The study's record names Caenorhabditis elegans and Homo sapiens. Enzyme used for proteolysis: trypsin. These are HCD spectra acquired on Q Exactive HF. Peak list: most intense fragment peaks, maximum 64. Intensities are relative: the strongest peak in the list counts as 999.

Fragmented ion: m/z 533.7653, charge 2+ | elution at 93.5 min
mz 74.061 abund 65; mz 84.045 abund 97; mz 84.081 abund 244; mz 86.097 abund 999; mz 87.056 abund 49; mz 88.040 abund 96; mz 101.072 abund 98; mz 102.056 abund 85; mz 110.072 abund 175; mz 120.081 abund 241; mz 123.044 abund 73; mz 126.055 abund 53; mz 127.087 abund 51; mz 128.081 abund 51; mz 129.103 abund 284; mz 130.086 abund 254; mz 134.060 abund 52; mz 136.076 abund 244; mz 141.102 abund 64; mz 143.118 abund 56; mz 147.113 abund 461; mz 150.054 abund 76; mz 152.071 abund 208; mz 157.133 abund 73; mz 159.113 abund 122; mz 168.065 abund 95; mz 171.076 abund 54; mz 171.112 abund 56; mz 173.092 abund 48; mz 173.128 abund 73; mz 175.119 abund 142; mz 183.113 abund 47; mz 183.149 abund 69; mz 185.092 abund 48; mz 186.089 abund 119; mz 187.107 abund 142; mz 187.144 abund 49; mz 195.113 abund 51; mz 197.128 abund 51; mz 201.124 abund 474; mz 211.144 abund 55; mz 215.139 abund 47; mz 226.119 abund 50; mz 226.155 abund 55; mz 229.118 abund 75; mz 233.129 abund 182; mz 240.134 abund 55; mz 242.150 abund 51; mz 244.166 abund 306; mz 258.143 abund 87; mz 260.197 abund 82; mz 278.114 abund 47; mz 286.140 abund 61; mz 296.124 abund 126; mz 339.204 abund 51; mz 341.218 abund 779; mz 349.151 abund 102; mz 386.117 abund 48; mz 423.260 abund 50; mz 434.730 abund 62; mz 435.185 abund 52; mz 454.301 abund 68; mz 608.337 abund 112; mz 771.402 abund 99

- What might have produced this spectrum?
  1) (-17.03)-QSPYGQYLK (confidence 99%)

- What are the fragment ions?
  84.045 (a1+), 84.081 (imm K-NH3), 86.097 (imm L/I), 101.072 (imm Q), 129.103 (y1-H2O+), 130.086 (y1-NH3+), 136.076 (imm Y), 147.113 (y1+), 171.076 (a2+), 260.197 (y2+), 278.114 (b3-H2O+), 296.124 (b3+), 349.151 (int. YGQ), 423.260 (y3+), 434.730 (y7++), 608.337 (y5+), 771.402 (y6+)